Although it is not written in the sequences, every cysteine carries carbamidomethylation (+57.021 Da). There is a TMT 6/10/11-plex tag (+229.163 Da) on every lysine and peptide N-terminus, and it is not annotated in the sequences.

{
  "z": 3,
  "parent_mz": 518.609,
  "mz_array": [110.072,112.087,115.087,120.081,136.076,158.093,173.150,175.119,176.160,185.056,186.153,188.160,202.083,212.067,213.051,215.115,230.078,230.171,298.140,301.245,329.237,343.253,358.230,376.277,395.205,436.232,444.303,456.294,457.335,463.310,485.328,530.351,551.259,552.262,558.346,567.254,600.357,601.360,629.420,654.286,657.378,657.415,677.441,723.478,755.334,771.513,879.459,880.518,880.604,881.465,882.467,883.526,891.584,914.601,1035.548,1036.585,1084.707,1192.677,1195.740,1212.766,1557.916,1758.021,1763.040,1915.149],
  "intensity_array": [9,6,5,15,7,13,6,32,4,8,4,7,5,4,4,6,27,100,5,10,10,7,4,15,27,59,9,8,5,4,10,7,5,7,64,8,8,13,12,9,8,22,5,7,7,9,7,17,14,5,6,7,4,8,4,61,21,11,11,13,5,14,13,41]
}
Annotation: 175.119 y1 +R, 395.205 y3 +GY, 567.254 y5 +GD, 654.286 y6 +S, 755.334 y7 +T, 343.253 b1 +L, 444.303 b2 +T, 558.346 b3 +N, 657.415 b4 +V, 158.093 y1-NH3, 530.351 a3, 629.420 a4, 230.078 int. GDG, 112.087 R-NH3 immonium, 136.076 Y immonium, 230.171 tag ion
Proposed peptides:
  LTNVAATSGDGYR	99%
Modifications: only the fixed ones | Cleavages seen: 9 of 12 | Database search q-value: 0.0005 | Species: Homo sapiens | Order taken from the database: G9-D10, G11-Y12

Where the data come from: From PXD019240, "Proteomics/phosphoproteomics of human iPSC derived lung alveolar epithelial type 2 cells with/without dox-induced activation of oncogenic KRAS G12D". Taxonomy: Homo sapiens. Experimental condition: strain: iPSC line with NKX2-1 GFP and SFTPC tdTomato reporters; material: iPSC-derived alveolar epithelial type 2 cells; genotype: doxycycline-inducible KRAS G12D in AAVS1; extract: whole proteome; tmt mix: doxycycline vs vehicle. Digestion: trypsin. Instrument used: Q Exactive HF-X. Multiply charged fragments may be listed at their singly charged m/z, since the data were charge-deconvoluted.